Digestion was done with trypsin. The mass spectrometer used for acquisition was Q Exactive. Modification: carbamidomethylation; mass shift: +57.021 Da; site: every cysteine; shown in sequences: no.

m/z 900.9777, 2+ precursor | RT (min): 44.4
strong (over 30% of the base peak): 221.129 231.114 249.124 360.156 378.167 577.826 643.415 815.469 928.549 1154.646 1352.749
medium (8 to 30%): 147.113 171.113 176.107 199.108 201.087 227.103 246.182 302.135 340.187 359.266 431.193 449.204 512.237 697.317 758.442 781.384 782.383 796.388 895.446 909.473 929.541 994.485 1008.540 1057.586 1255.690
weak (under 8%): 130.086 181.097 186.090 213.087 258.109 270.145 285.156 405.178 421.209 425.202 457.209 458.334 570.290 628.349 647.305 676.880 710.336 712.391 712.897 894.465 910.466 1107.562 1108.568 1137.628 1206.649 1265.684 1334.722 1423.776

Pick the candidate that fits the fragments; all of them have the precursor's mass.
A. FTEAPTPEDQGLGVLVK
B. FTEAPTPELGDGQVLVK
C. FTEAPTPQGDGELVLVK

B, namely FTEAPTPELGDGQVLVK. How many b and y ions match? 18 for A, 21 for B and 18 for C.

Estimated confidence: 90%
Assignments: 147.113 y_1 +K; 246.182 y_2 +V; 359.266 y_3 +L; 458.334 y_4 +V; 643.415 y_6 +GQ; 758.442 y_7 +D; 815.469 y_8 +G; 928.549 y_9 +L; 1057.586 y_10 +E; 1154.646 y_11 +P; 577.826 y_11^2; 1255.690 y_12 +T; 628.349 y_12^2; 1352.749 y_13 +P; 676.880 y_13^2; 1423.776 y_14 +A; 712.391 y_14^2; 249.124 b_2 +FT; 378.167 b_3 +E; 449.204 b_4 +A; 647.305 b_6 +PT; 130.086 y_1-NH3; 1137.628 y_11-NH3; 1334.722 y_13-H2O; 231.114 b_2-H2O; 360.156 b_3-H2O; 431.193 b_4-H2O; 221.129 a_2; 421.209 a_4; 171.113 LG internal; 181.097 PT-H2O internal; 186.090 GQ internal; 199.108 PT internal; 201.087 EA internal; 227.103 PE internal; 270.145 APT internal; 285.156 GQV internal; 302.135 TEA internal; 340.187 PEL internal; 425.202 PTPE internal; 512.237 PELGD internal; 712.897 y_14^2 13C